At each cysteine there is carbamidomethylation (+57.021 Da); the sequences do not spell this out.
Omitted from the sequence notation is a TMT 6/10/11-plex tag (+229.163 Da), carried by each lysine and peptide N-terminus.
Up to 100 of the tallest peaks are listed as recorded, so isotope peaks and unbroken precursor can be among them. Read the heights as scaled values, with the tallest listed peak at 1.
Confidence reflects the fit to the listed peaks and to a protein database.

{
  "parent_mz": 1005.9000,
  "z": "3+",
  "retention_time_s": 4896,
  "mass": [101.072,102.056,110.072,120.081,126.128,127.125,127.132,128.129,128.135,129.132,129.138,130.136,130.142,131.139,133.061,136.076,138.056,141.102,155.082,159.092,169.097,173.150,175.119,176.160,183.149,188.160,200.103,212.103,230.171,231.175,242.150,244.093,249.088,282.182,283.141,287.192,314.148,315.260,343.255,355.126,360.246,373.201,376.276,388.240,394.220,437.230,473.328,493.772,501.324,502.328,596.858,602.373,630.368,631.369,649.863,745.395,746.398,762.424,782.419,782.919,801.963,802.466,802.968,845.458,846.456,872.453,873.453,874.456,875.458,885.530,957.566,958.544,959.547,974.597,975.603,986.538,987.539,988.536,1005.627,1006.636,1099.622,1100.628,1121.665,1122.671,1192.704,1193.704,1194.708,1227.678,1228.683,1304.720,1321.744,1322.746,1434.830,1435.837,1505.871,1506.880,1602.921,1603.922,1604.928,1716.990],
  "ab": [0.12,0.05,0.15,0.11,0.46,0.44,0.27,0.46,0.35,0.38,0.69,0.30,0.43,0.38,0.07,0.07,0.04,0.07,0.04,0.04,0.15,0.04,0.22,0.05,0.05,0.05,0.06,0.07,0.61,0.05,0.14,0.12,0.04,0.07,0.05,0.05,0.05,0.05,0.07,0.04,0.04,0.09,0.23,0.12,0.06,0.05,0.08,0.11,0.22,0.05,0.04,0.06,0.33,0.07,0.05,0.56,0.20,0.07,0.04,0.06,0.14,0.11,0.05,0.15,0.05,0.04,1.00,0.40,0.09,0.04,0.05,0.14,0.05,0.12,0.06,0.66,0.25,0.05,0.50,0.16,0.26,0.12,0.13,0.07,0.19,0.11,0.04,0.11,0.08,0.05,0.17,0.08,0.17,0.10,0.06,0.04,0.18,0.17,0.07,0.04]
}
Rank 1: GTLEDQIIQANPALEAFGNAKTVR via the M+1 peak, 90%
Mods: only the fixed ones
Molecular formula: C127[13C]8H222N34[15N]2O41
Calculated mass: 3013.6602 Da
Bond coverage: 17 of 23
Residues whose order the peaks leave open: A10-N11, G18-V23
Peak labels:
- 873.453: b_6
- 129.138: reporter ion
- 986.538: b_7
- 230.171: tag ion
- 745.395: b_5
- 126.128: reporter ion
- 128.129: reporter ion
- 127.125: reporter ion
- 130.142: reporter ion
- 874.456: b_6 isotope
- 131.139: reporter ion
- 129.132: reporter ion
- 128.135: reporter ion
- 630.368: b_4
- 130.136: reporter ion
- 127.132: reporter ion
- 1099.622: b_8
- 987.539: b_7 isotope
- 175.119: y_1
- 501.324: b_3
- 746.398: b_5 isotope
- 1192.704: y_9
- 1602.921: y_13
- 1434.830: y_11
- 1603.922: y_13 isotope
- 1321.744: y_10
- 845.458: a_6
- 169.097: int PA
- 801.963: y_13++
- 242.150: int QI
- 958.544: y_16++
- 1121.665: y_8
- 974.597: y_7
- 1100.628: b_8 isotope
- 388.240: b_2
- 244.093: int DQ
- 101.072: immonium Q
- 1227.678: b_9
- 120.081: immonium F
- 802.466: y_13++ isotope
- 1193.704: y_9 isotope
- 1435.837: y_11 isotope
- 875.458: b_6 2nd isotope
- 1322.746: y_10 isotope
- 473.328: a_3
- 1228.683: b_9 isotope
- 1122.671: y_8 isotope
- 282.182: int PAL
- 631.369: b_4 isotope
- 1604.928: y_13 2nd isotope
- 141.102: int PA-CO
- 212.103: int NP
- 602.373: a_4
- 1505.871: y_12
- 200.103: int QA
- 975.603: y_7 isotope
- 231.175: tag ion isotope
- 502.328: b_3 isotope
- 314.148: int QAN
- 1304.720: y_10-NH3
- 102.056: immonium E
- 287.192: b_1
- 802.968: y_13++ 2nd isotope
- 846.456: a_6 isotope
- 957.566: y_7-NH3
- 988.536: b_7 2nd isotope
- 283.141: int ANP
- 1194.708: y_9 2nd isotope
- 360.246: a_2
- 596.858: y_9++
- 1506.880: y_12 isotope

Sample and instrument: Species: Mus musculus. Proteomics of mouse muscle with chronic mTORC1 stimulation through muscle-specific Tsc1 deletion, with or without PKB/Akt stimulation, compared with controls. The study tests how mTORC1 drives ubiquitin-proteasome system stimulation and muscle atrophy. The sample: material: skeletal muscle. The protease here was trypsin. The peptides were measured on Q Exactive HF.